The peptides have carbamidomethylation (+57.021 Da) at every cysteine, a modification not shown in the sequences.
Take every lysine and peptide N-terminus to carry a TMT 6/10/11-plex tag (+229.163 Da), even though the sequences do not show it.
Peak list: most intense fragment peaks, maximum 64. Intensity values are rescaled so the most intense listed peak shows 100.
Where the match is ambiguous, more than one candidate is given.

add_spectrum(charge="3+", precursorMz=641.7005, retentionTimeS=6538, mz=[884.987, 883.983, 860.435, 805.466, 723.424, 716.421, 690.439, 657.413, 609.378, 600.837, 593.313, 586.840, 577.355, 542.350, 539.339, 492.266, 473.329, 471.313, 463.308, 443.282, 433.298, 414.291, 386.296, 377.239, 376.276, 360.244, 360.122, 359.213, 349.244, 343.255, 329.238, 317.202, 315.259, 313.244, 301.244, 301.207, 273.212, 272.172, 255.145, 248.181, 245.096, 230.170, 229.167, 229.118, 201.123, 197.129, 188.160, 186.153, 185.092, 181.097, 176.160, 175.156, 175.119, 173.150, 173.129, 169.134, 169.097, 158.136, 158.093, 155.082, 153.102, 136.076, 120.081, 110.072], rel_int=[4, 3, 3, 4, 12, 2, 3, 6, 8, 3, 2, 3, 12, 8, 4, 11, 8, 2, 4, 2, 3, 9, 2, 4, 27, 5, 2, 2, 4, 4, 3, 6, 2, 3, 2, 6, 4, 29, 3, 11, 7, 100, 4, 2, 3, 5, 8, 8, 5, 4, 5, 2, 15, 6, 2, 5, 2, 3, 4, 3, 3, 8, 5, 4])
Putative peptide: FDTSYKPSYK
Match confidence: secure
Runners-up: none
Error: +2.0 ppm | Cleavages seen: 6 of 9 | From protein: peptidylprolyl isomerase (EMIHUDRAFT_57979, R1D7S6) | Observed mass: 1922.080 Da | Residues the ladder does not order: S4-K6, P7-S8
Peak identities:
- y1+, 376.276
- y2+, 539.339
- y4+, 723.424
- y8++, 716.421
- b1+, 377.239
- b2+, 492.266
- b3+, 593.313
- b6++, 600.837
- a1+, 349.244
- imm(F), 120.081
- imm(Y), 136.076
- cleaved tag, 230.170

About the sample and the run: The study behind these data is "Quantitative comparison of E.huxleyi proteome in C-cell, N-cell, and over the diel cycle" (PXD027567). Origin (species): Emiliania huxleyi. Cells sonicated in SDS buffer, FASP/on-filter tryptic digest, TMT labelling, C18 desalting; nanoLC (EASY-nLC 1000, C18, 4 h gradient) on Q Exactive HF. The protein sample was treated with trypsin for digestion. The instrument in this experiment was Q Exactive HF; ions were fragmented by HCD.